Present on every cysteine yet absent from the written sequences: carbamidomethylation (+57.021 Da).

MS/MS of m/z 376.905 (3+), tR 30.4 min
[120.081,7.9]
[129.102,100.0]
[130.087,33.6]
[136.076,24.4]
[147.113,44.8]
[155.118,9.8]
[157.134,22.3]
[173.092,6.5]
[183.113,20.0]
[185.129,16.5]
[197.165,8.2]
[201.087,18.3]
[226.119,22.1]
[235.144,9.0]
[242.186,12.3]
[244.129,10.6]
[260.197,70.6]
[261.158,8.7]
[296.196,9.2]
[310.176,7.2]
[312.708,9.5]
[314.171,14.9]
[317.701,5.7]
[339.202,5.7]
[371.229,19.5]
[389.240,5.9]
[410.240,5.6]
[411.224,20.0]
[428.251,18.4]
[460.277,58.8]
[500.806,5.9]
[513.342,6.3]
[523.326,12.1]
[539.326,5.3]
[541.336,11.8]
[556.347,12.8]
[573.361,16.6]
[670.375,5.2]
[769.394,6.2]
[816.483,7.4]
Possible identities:
* KALDKIAEIK - 99%
Modified residues: none | Chemical formula: C51H93N13O15 | Share of listed intensity explained: 77% | Bonds covered: 8 of 9 | Source protein: SAGA-associated factor 29 (SGF29, Q96ES7) | Taxon: Homo sapiens | Neutral mass: 1127.693 Da | Order taken from the database: A2-L3
Fragment annotation: 147.113 [y1], 260.197 [y2], 389.240 [y3], 460.277 [y4], 573.361 [y5], 816.483 [y7], 500.806 [y9^2], 428.251 [b4], 556.347 [b5], 129.102 [y1-H2O], 130.087 [y1-NH3], 242.186 [y2-H2O], 183.113 [b2-NH3], 296.196 [b3-NH3], 410.240 [b4-H2O], 411.224 [b4-NH3], 371.229 [parent-NH3^3], 157.134 [int. AL-CO], 173.092 [int. AE-CO], 185.129 [int. AL], 201.087 [int. AE], 244.129 [int. DK], 314.171 [int. IAE]

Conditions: Sampled organism(s): Homo sapiens. The proteins underwent trypsin digestion. Peptide fragmentation: HCD.